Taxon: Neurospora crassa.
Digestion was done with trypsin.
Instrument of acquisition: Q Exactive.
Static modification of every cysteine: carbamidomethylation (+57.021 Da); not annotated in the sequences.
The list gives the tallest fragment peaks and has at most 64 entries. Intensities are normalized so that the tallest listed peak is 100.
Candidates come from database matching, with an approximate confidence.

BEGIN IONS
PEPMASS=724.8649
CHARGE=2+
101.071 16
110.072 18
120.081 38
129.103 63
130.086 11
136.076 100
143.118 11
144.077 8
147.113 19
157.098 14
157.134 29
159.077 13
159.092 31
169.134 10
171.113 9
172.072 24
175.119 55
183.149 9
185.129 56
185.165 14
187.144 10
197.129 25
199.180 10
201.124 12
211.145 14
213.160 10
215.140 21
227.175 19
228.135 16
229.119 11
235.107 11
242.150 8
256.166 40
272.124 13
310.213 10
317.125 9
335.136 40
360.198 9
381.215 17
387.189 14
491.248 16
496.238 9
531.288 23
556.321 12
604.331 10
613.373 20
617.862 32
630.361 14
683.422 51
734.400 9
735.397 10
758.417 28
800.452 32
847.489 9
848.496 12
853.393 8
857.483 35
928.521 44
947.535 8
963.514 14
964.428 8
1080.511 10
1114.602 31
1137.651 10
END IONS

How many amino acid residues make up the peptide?
Its length is 13 residues.

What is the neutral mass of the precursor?
1447.715 Da, which is the difference m/z − 1.00728 multiplied by 2.

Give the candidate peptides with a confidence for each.
NGYWAVQVGLGER, probability 99%

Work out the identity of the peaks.
y1	175.119
y5	531.288
y6	630.361
y7	758.417
y8	857.483
y9	928.521
y10	1114.602
b2	172.072
b3	335.136
b3-18	317.125
a2	144.077
internal GLG	228.135
immonium Q	101.071
immonium Y	136.076
immonium W	159.092

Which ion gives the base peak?
m/z 136.076 = immonium Y; the immonium ion of tyrosine.

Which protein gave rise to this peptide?
Large ribosomal subunit protein uL3m (mrpl9, Q1K8T6), residues 149 to 161.